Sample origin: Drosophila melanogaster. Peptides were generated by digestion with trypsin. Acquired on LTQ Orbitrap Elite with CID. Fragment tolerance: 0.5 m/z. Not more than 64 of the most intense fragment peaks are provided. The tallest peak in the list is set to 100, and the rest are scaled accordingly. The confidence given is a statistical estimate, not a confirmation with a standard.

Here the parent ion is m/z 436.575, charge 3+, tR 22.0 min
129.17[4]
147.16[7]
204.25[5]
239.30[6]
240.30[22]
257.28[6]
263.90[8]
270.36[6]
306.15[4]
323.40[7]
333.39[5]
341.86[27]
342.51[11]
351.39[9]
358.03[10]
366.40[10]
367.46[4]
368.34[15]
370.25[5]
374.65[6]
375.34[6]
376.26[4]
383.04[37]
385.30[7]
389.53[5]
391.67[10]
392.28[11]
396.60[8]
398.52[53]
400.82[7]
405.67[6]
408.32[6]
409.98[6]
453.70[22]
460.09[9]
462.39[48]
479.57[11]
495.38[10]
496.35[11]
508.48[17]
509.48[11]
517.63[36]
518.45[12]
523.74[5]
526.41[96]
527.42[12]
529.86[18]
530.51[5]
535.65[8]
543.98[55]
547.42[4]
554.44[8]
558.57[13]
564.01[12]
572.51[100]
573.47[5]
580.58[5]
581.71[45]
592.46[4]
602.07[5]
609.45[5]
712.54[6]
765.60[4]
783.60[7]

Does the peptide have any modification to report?
No modification to report.

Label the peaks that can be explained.
ion	m/z
y1 +K	147.16
y2 +G	204.25
y6^2+	263.90
y7^2+ +R	341.86
y8^2+ +L	398.52
y9^2+ +Q	462.39
y10^3+ +Q	351.39
b3 +QQQ	385.30
b6^2+ +QLR	391.67
b9^2+ +PGP	517.63
b11^2+ +AG	581.71
b4-H2O	495.38
b9-H2O^2+	508.48
b10-H2O^2+	543.98
b11-H2O^2+	572.51
y10^2+ or y6	526.41

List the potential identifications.
#1 QQQQLRPGPAGK: 99%

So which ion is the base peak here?
The ion b11-H2O^2+ gives the peak at m/z 572.51; it corresponds to the first 11 residues (QQQQLRPGPAG), charge 2+ after loss of water.

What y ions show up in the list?
y1, y2, y6, y7, y8, y9 and y10.

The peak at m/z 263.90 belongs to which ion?
m/z 263.90 is due to y6^2+, that is, the last 6 residues (PGPAGK), charge 2+.

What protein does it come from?
Trithorax group protein osa (osa, Q8IN94), residues 2521 to 2532.